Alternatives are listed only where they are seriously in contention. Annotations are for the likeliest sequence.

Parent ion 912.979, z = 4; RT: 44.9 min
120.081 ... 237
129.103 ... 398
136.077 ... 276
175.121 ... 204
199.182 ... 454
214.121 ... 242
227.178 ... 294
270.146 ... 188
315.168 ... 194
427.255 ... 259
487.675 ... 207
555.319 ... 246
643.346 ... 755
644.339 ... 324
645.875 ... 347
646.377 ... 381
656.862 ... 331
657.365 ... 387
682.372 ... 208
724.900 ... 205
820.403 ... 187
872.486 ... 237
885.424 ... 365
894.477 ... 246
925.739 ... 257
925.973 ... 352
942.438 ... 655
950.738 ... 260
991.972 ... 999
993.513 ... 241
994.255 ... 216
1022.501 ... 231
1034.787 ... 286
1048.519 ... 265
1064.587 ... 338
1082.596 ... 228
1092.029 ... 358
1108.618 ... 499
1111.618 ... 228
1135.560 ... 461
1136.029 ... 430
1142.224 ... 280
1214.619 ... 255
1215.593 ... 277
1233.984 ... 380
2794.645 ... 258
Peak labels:
  120.08 F immonium
  136.08 Y immonium
  175.12 y1
  199.18 a2
  227.18 b2
  427.26 b4
  643.35 y5
  645.88 b12-H2O 2+
  646.38 b12-H2O 2+ M+1
  724.90 b14-H2O 2+
  820.40 y13 2+
  872.49 y7
  942.44 y15 2+
  991.97 y16 2+
  1048.52 y17 2+
  1082.60 y9-NH3
  1092.03 y18 2+
  1108.62 b10
  1135.56 y19 2+
  1214.62 y10
First choice: ILAELKPDIDISASSIVDEFYDDQVTKPEIER - 90%
Mods: none
Share of listed intensity explained: 51%
From protein: Diguanylate cyclase DosC (C3Y92_17410, A0A4P6HQD3)
Order taken from the database: A3-E4, L5-D10, I11-A13, D18-E19, F20-D22, D23-V25, T26-K27, P28-E31

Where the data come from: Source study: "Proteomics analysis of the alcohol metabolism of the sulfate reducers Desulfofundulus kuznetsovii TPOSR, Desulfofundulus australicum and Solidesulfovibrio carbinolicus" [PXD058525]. Sample conditions: material: cells; genotype: wild type; treatment: electron donor: methanol; dose: 20 mM; medium: sulfate basal medium with cobalt and vitamin B12; time: mid-exponential phase. Proteolysis was carried out with trypsin. Peptides were fragmented with HCD and the spectra were recorded on Orbitrap Exploris 480.